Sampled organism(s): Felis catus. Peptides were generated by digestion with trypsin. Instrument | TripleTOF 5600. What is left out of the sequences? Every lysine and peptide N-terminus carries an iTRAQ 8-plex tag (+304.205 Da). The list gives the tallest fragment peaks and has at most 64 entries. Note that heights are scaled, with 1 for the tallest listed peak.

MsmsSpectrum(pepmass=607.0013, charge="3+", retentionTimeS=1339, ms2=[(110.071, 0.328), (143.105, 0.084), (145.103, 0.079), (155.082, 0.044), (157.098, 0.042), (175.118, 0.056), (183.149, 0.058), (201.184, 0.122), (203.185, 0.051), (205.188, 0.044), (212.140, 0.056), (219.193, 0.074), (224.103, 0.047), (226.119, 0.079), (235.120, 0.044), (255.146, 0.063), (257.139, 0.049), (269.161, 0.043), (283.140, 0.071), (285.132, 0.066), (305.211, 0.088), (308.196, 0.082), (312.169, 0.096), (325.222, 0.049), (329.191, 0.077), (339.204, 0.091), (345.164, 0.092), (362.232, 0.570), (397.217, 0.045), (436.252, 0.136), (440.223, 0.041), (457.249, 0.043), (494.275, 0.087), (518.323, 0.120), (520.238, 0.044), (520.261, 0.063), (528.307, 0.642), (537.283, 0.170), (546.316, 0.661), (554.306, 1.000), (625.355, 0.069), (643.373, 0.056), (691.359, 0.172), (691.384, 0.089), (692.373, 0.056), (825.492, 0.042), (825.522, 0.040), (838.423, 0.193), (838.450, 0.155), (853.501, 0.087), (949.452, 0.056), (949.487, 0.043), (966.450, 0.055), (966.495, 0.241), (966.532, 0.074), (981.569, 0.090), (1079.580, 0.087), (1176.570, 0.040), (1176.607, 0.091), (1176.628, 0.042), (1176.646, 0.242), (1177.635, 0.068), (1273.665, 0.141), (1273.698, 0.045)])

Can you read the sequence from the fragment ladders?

Precursor neutral mass is 1817.982 Da (m/z 607.0013, charge state 3+).

Series: y; read from: C-terminus; start: water plus a proton (19.018):
y1 175.118: +156.100 = R
y3 329.191: +154.073 = possibly G + P
y4 457.249: +128.058 = Q
y5 554.306: +97.057 = P
y6 691.359: +137.053 = H
y7 838.423: +147.064 = F
y8 966.495: +128.072 = Q
y9 1079.580: +113.085 = L/I
y10 1176.628: +97.048 = P
y11 1273.665: +97.037 = P
Beyond the last y ion, up to the whole peptide (MH+): 545.32 = a gap that this step does not resolve

For the b series, read from the N-terminus and start from a proton (1.007):
b1 362.232: +361.225 = G with the terminal +304.21
b3 546.316: +184.084 = possibly P + S
b4 643.373: +97.057 = P
b6 853.501: +210.128 = possibly L/I + P
b7 981.569: +128.068 = Q

What the steps support is G{184.084}PPLQFHPQ{154.073}R; they leave the rest open. Any L could be I.

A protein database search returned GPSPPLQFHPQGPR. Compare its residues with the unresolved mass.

PS accounts for the 184.084 gap (calc. 184.085).
GP accounts for the 154.073 gap (calc. 154.074).
Peptide mass: 1817.984 Da (calculated).

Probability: 0.99
What each peak is: 554.306 y5, 546.316 b3, 528.307 b3-18, 362.232 b1, 110.071 immonium H, 966.495 y8, 838.423 y7, 691.359 y6, 537.283 y5-17, 1273.665 y11, 436.252 PPLQ internal, 518.323 a3, 312.169 y3-17, 981.569 b7, 305.211 tag ion, 853.501 b6, 1079.580 y9, 308.196 PPL internal, 226.119 PQ internal, 329.191 y3, 283.140 PQG internal, 625.355 b4-18, 285.132 FH internal, 255.146 y2-17, 643.373 b4, 949.452 y8-17, 175.118 y1, 257.139 FH-28 internal, 155.082 GP internal, 457.249 y4, 1176.628 y10, 440.223 y4-17